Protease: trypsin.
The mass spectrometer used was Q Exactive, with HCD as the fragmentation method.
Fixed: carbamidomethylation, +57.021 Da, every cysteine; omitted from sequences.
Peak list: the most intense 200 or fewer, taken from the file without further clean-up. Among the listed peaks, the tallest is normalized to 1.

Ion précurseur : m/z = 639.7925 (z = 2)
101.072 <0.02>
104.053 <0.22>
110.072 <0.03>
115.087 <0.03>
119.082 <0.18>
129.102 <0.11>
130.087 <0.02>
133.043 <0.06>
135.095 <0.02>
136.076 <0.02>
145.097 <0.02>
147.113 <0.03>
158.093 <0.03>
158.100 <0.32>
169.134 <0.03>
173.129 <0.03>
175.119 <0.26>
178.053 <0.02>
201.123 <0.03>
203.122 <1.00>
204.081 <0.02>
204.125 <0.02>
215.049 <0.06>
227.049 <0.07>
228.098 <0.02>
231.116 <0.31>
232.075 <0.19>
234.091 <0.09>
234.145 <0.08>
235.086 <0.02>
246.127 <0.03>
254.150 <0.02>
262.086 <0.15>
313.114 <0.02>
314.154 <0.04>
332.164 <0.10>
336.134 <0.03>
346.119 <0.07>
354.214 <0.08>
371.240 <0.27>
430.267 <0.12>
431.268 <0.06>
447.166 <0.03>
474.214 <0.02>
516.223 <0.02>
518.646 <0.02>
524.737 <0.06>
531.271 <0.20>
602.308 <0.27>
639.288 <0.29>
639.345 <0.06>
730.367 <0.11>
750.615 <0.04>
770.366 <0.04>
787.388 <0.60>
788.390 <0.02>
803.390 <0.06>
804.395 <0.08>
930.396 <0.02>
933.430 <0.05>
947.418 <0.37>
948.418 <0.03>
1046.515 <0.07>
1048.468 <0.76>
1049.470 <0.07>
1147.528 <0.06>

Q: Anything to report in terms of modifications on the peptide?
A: Negative.

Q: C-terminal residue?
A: That is arginine (R).

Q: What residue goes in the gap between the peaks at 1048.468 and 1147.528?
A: For a gap of 99.060, the match is valine (V), with residue mass 99.068.

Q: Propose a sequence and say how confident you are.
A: MVTCGQACPVR 99%

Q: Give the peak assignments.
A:
101.07  immonium Q
104.05  immonium M
133.04  immonium C(cam)
158.09  y1-NH3
173.13  VT-CO internal
175.12  y1
201.12  VT internal
203.12  a2
204.08  AC-CO internal
204.13  a2 M+1
231.12  b2
232.08  AC internal
234.09  TC-CO internal
262.09  TC internal
314.15  b3-H2O
332.16  b3
346.12  CGQ internal
354.21  y3-NH3
371.24  y3
447.17  TCGQ internal
474.21  y8++
516.22  y9-NH3++
524.74  y9++
531.27  y4
602.31  y5
730.37  y6
770.37  y7-NH3
787.39  y7
788.39  y7 M+1
930.40  y8-NH3
947.42  y8
948.42  y8 M+1
1048.47  y9
1049.47  y9 M+1
1147.53  y10

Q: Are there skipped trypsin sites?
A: No, none.